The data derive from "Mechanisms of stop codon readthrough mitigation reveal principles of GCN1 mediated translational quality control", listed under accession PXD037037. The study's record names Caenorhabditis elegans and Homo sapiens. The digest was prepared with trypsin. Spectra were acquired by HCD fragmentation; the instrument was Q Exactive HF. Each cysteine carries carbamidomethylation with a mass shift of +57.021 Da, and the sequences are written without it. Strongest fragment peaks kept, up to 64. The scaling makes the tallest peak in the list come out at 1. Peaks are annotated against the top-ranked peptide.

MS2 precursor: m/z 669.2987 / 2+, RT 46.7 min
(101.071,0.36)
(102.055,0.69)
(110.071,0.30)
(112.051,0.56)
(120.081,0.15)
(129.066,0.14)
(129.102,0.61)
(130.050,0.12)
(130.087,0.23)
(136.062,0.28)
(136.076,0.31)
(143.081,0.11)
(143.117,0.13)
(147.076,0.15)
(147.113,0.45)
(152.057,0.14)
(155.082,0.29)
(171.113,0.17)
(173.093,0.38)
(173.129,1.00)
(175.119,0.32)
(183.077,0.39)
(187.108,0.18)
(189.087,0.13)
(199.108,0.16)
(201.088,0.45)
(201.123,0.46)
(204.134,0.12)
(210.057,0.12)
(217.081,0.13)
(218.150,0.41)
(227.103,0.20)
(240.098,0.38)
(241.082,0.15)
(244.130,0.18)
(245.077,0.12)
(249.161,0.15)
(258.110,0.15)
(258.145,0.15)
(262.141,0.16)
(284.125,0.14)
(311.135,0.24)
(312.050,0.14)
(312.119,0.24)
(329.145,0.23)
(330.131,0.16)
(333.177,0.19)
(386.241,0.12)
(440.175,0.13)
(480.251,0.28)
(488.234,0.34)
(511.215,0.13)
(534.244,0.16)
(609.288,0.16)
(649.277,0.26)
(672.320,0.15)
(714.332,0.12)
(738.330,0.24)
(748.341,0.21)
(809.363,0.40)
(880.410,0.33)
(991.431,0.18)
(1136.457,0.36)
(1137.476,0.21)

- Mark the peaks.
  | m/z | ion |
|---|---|
| 101.071 | immonium Q |
| 102.055 | a1 |
| 120.081 | immonium F |
| 129.102 | y1-H2O |
| 130.087 | y1-NH3 |
| 147.113 | y1 |
| 173.093 | a2 |
| 183.077 | b2-H2O |
| 201.088 | b2 |
| 201.123 | y2-NH3 |
| 218.150 | y2 |
| 311.135 | AEQ-H2O internal |
| 312.119 | b3-H2O |
| 329.145 | AEQ internal |
| 330.131 | b3 |
| 333.177 | y3 |
| 440.175 | b4-H2O |
| 480.251 | y4 |
| 511.215 | b5-H2O |
| 609.288 | y5 |
| 738.330 | y6 |
| 809.363 | y7 |
| 880.410 | y8 |
| 991.431 | y9-NH3 |

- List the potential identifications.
  EAEQAAEEFDAK
Certainty: 0.99
Other candidates: none in contention

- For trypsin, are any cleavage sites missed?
  Missed sites: 0.

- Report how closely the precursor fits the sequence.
  The theoretical m/z is 669.2964, which gives an error of +3.4 ppm.

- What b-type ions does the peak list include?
  b2 and b3.

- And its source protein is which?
  Microtubule-actin cross-linking factor 1 (vab-10, A0A1N7SYP3, Caenorhabditis elegans), residues 4529 to 4540 (shared; other genes: 1).